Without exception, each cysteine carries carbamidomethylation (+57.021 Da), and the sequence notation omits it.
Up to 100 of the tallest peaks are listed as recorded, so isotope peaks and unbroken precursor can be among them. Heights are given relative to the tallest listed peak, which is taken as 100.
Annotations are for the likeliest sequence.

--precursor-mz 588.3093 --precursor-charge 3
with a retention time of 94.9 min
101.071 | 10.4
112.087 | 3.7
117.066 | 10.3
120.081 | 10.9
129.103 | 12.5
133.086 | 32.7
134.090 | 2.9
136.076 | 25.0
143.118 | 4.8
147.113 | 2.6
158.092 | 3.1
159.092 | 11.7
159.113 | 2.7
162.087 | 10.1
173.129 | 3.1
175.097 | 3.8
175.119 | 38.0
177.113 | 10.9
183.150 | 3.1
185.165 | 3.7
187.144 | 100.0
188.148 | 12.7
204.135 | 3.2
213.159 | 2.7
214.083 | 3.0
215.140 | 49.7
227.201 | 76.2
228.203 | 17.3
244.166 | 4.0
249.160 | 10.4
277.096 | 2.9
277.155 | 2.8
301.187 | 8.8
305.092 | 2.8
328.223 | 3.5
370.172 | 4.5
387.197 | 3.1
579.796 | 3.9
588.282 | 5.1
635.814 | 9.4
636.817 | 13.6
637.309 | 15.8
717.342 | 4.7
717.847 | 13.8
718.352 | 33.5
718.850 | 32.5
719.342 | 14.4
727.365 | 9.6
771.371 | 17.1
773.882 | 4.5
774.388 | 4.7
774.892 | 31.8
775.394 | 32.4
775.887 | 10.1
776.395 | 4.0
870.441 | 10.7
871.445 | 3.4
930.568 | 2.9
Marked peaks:
ion	m/z
a2+	187.144
b2+	215.140
y1+	175.119
y13++	718.352
y13++ isotope	718.850
y14++ isotope	775.394
y14++	774.892
imm. Y	136.076
y12++	636.817
a2+ isotope	188.148
int IY-CO	249.160
y7+	727.365
y3-NH3+	370.172
imm. R-NH3	112.087
b3+	328.223
y1-NH3+	158.092
y3+	387.197
int IY	277.155
Putative IDs:
#1 TLIYSTSNRPSGVPDR - strong, 90%
Molecular formula: C75H123N23O26; Intensity explained: 52%; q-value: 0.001; Protein: Ig-like domain-containing protein (A0A8I3SBH7); Protein positions: 68-83; Taxon: Canis lupus; Observed mass: 1761.906 Da

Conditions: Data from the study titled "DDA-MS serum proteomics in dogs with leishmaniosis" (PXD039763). Organism(s): Canis lupus familiaris. Sample conditions: material: serum; extract: SCX elution 100 mM NH4HCO3. The sample was digested using trypsin. Acquisition instrument: Q Exactive.